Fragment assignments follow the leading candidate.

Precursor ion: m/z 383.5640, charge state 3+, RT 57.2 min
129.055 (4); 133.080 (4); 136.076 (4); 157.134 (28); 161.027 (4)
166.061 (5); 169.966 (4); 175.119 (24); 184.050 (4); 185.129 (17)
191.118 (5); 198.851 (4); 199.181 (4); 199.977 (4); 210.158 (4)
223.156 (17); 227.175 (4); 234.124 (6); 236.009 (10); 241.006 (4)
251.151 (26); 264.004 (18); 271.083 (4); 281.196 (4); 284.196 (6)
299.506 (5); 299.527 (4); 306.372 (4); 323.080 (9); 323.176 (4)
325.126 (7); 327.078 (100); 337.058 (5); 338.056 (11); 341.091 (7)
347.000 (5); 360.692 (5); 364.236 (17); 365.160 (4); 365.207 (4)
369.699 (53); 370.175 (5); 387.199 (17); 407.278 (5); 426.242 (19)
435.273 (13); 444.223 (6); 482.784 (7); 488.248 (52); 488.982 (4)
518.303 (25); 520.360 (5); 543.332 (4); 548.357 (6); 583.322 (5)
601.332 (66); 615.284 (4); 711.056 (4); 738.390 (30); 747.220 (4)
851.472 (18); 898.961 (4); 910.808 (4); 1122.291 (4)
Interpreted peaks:
175.12,y1
387.20,y3
488.25,y4
601.33,y5
738.39,y6
369.70,y6++
851.47,y7
426.24,y7++
482.78,y8++
518.30,y9++
185.13,b2
548.36,b5
370.18,y3-NH3
583.32,y5-H2O
360.69,y6-H2O++
157.13,a2
520.36,a5
199.18,int IL-CO
223.16,int LH-CO
227.18,int IL
251.15,int LH
364.24,int ILH
435.27,int AILH
What it could be:
1. IAILHITPDR | 0.99
PTMs: none | Formula: C52H89N15O14 | Calculated mass: 1147.6713 Da | Cleavages seen: 8 of 9 | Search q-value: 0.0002 | Source protein: ATP synthase gamma chain (atpG, Q3ZZT8) | Location: 78-87

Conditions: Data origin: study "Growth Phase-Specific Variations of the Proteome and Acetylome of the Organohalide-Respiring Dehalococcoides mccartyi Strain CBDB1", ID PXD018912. Sample from Dehalococcoides mccartyi CBDB1. Proteolysis was carried out with trypsin.